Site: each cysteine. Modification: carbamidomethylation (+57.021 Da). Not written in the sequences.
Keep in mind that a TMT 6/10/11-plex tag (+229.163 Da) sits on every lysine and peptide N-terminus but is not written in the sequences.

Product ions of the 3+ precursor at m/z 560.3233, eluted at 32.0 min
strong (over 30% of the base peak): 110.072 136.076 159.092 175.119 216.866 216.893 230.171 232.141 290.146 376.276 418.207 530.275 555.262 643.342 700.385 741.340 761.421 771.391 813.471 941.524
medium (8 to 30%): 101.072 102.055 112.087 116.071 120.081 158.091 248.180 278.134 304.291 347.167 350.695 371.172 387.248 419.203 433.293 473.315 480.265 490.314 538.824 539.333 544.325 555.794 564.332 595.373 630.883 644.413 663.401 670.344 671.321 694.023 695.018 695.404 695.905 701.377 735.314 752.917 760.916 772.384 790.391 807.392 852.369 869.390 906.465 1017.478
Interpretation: KGEVGFLAEDR
ID confidence: almost certain
Also possible: none
Mods: only the fixed ones
Molecular formula: C69[13C]8H125N17[15N]2O22
Monoisotopic mass: 1677.9456 Da
Precursor error: +1.5 ppm
Explained intensity: 26%
Backbone bonds with an ion: 7 of 10
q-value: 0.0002
Protein's organism: Rattus norvegicus
Interpreted peaks: imm(E) at 102.06; imm(R-NH3) at 112.09; imm(F) at 120.08; y1-NH3 at 158.09; y1 at 175.12; intact tag at 230.17; y2 at 290.15; b3^2 at 387.25; b6^2 at 538.82; b7^2 at 595.37; b8^2 at 630.88; b9^2 at 695.40; b9^2 isotope at 695.91; b10^2 at 752.92; y7 at 807.39; y8 at 906.47; y9-H2O at 1017.48

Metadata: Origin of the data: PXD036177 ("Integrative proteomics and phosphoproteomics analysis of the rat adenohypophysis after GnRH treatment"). The origin of the sample is Rattus norvegicus. Sample conditions: material: adenohypophysis; multiplexed conditions: negative control and GnRH (gonadorelin) treated. For digestion, trypsin was used. These are HCD spectra acquired on Q Exactive HF.